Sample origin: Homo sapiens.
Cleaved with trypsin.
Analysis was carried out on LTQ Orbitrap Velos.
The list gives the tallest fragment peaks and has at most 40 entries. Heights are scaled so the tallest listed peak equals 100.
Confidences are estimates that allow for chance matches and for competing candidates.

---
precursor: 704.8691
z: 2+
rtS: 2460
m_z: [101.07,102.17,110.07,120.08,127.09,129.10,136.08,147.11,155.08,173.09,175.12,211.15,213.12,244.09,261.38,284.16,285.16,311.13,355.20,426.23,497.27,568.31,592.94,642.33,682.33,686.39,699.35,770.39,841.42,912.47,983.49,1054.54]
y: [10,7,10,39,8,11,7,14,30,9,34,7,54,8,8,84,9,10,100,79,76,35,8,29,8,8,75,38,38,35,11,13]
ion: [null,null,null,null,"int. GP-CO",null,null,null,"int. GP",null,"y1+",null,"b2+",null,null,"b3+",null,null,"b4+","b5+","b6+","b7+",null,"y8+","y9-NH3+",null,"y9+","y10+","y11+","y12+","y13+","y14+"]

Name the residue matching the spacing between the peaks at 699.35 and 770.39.
Here the gap is 71.04, a match for alanine (A) with its residue mass of 71.04.

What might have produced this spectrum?
(ac)-AVAAAAAAAGPAGAGGGR - 99%

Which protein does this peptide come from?
Beta-1-syntrophin (SNTB1, Q13884), residues 2 to 19.

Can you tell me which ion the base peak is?
You are looking at b4+ at m/z 355.20, which corresponds to the first 4 residues (AVAA), charge 1+.